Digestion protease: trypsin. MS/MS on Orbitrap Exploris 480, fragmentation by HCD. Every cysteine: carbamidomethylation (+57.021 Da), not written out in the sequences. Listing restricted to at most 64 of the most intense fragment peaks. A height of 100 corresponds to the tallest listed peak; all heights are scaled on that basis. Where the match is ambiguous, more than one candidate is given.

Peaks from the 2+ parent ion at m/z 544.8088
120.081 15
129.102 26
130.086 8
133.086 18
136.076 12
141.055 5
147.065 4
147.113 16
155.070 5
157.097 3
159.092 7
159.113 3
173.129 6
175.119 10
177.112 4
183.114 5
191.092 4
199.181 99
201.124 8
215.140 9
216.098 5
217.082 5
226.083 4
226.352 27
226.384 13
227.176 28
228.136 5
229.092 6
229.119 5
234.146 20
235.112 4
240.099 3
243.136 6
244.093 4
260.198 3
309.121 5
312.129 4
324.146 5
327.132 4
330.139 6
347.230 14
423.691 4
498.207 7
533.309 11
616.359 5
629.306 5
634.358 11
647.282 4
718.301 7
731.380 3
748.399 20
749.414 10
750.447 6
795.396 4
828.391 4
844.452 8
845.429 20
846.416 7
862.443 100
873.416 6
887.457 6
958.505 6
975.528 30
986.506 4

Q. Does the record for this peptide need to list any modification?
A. No, none.

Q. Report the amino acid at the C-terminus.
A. It is lysine (K).

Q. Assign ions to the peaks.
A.
129.102  y1-H2O
130.086  y1-NH3
147.113  y1
159.092  imm W
173.129  int. LS-CO
183.114  int. LS-H2O
199.181  a2
201.124  int. LS
216.098  int. NT
227.176  b2
228.136  int. LN
229.092  int. NN
234.146  y2
312.129  int. NNT-H2O
330.139  int. NNT
347.230  y3
533.309  y4
634.358  y5
731.380  y6-NH3
748.399  y6
862.443  y7
958.505  y8-NH3
975.528  y8

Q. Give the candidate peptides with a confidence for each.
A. LLNNTWLSK
Certainty: 99%
Next best: -

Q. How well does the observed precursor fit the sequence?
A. Error +0.4 ppm vs. calculated m/z 544.8086.

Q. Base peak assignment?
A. Peak at m/z 862.443, assigned y7: the last 7 residues (NNTWLSK), charge 1+.

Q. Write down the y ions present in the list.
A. y1, y2, y3, y4, y5, y6, y7 and y8.

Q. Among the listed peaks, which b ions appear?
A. b2.